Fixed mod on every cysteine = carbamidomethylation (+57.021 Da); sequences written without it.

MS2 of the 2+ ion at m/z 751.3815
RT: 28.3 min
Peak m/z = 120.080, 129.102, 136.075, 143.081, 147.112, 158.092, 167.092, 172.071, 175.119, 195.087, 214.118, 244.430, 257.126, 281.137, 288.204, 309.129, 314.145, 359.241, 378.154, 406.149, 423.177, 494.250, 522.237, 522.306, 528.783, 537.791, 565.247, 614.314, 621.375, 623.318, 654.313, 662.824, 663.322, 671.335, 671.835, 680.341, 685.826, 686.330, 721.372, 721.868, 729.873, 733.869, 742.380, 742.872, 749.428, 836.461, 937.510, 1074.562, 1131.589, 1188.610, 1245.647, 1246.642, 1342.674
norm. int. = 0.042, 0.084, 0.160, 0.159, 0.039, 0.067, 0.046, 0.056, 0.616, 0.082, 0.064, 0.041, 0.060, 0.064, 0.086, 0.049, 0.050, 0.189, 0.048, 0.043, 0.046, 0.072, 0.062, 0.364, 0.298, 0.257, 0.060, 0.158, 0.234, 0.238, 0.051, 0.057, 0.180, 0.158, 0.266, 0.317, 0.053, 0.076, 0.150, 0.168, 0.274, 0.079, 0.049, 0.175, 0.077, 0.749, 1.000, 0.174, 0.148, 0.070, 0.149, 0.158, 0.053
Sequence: [+43.0058]-VNGGGHTSQVYAIR
Reliability: very likely, 90%
Matched intensity: 79% | Bond coverage: 13 of 13 | Neutral mass: 1500.748 Da | Residues the ladder does not order: none
Ions assigned: y8 = 937.510 | y7 = 836.461 | y1 = 175.119 | y4 = 522.306 | y13++ = 680.341 | y9-H2O++ = 528.783 | y13-NH3++ = 671.835 | y9++ = 537.791 | y12++ = 623.318 | y5 = 621.375 | y3 = 359.241 | parent-NH3++ = 742.872 | y9 = 1074.562 | immonium Y = 136.075 | b1 = 143.081 | y13-H2O++ = 671.335 | y12 13C = 1246.642 | y12-H2O++ = 614.314 | y12 = 1245.647 | y10 = 1131.589 | y2 = 288.204 | int GH = 195.087 | y6 = 749.428 | y11 = 1188.610 | y1-NH3 = 158.092 | b6 = 565.247 | b2 = 257.126 | int NG = 172.071 | b3 = 314.145 | parent-H2O++ = 742.380 | int GGGH = 309.129 | int GH-CO = 167.092

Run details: The sample material stems from Arabidopsis thaliana. Sample details: material: seedlings; genotype: expressing LTi6b-GFP; treatment: control bait LTi6b-GFP; time: 10 days old; extract: GFP-Trap immunoprecipitation, on-bead trypsin digest. Protein digestion was performed with trypsin. Instrument: Q Exactive, HCD.